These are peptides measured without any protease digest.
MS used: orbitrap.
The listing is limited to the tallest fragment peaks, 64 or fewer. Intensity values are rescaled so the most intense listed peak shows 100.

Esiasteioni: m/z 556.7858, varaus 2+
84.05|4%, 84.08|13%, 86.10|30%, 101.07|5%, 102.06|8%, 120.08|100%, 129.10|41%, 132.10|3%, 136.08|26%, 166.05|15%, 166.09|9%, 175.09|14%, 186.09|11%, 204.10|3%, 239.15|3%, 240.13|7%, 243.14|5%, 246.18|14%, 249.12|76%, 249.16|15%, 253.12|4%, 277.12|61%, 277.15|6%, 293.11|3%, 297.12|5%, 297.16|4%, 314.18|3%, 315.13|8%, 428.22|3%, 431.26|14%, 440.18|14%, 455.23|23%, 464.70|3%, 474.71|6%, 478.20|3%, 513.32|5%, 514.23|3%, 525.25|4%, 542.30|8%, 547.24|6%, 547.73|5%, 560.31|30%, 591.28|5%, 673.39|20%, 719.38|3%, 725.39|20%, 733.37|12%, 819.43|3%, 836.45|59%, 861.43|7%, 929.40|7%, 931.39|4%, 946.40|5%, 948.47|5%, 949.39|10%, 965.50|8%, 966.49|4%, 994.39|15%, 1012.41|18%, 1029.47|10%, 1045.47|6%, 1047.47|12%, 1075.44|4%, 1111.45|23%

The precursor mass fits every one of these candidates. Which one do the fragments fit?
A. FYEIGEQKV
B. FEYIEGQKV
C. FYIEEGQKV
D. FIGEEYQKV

Candidate B: FEYIEGQKV. Matching b and y ions: 5 for A, 8 for B, 4 for C and 2 for D.

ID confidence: 99%
Matched peaks: 120.08 Imm-F, 249.12 a2, 277.12 b2, 836.45 y7, 560.31 y5, 86.10 Imm-L/I, 136.08 Imm-Y, 673.39 y6, 249.16 internal-YI-CO, 246.18 y2, 431.26 y4, 440.18 b3, 84.08 Imm-K-NH3, 542.30 y5-H2O, 102.06 Imm-E, 315.13 internal-EGQ, 965.50 y8, 277.15 internal-YI, 101.07 Imm-Q, 243.14 internal-IE, 948.47 y8-NH3, 297.12 internal-EGQ-H2O, 84.05 Imm-E-H2O, 819.43 y7-NH3, 428.22 internal-IEGQ, 293.11 internal-EY, 314.18 internal-GQK